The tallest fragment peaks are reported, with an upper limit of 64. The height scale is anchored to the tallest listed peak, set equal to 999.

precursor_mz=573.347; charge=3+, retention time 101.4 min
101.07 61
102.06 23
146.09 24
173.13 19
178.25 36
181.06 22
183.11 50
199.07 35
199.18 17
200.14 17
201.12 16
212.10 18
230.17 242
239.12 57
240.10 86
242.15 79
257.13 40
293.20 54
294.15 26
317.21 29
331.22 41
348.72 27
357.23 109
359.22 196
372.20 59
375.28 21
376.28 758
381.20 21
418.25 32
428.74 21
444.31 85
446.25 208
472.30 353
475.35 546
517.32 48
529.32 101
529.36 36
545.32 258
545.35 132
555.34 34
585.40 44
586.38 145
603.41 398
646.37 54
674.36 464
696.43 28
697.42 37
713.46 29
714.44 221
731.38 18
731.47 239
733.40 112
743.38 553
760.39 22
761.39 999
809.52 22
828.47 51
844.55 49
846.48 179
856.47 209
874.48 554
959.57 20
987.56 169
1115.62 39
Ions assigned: 376.28 y1 | 475.35 y2 | 603.41 y3 | 731.47 y4 | 844.55 y5 | 317.21 b1 | 446.25 b2 | 545.32 b3 | 674.36 b4 | 761.39 b5 | 874.48 b6 | 987.56 b7 | 1115.62 b8 | 585.40 y3-H2O | 586.38 y3-NH3 | 713.46 y4-H2O | 714.44 y4-NH3 | 743.38 b5-H2O | 856.47 b6-H2O | 418.25 a2 | 517.32 a3 | 646.37 a4 | 733.40 a5 | 846.48 a6 | 959.57 a7 | 173.13 internal SL-CO | 183.11 internal SL-H2O | 201.12 internal SL | 242.15 internal LQ | 257.13 internal QQ | 101.07 immonium Q | 102.06 immonium E | 230.17 intact tag
Rank 1: (tmt)-SEVESLLQQVK(tmt)
Reliability: 99%
Elemental formula: C70[13C]8H134N16[15N]2O24
Calculated mass: 1717.0027 Da
Bonds covered: 10 of 10
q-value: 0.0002
Taxon: Desulfitobacterium hafniense
Neutral mass: 1717.019 Da
Residues the ladder does not order: none

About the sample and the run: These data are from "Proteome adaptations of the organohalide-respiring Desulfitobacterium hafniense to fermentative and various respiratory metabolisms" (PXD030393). The biological source of the sample is Desulfitobacterium hafniense DCB-2. Experimental condition: strain: DCB-2; material: cells; extract: OFF-Gel peptide fraction; fraction: 01. Proteolysis was carried out with trypsin. The peptide ions were fragmented by HCD; the mass spectrometer was Orbitrap Fusion Lumos.